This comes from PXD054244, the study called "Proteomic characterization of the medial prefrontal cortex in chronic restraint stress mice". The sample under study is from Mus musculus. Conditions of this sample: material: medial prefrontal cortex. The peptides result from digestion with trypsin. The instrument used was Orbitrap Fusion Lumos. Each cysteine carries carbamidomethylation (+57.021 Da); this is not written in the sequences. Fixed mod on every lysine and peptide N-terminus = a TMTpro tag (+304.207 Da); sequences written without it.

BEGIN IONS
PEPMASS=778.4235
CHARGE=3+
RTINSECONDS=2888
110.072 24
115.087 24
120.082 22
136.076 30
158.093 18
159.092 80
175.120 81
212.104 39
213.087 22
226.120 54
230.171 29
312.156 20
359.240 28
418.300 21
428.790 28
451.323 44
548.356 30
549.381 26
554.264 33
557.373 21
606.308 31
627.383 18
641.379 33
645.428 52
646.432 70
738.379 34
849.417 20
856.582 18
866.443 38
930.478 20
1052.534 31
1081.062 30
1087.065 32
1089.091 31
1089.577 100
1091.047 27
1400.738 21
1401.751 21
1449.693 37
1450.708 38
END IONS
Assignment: LRPNVPNWWQSYEALR
Confidence in the match: 0.90
Mods: only the fixed ones; Formula: C102[13C]7H162N28[15N]2O27; Error: +3.7 ppm; Bond coverage: 7 of 15; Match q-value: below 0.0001; Neutral mass: 2332.249 Da; Order taken from the database: R2-V5, P6-W8, S11-E13, A14-L15
Fragment annotation:
175.120: y1
359.240: y3
738.379: y6
866.443: y7
1449.693: y11
418.300: b1
641.379: b8++
158.093: y1-NH3
849.417: y7-NH3
557.373: b2-NH3
136.076: imm Y
159.092: imm W
1450.708: y11 13C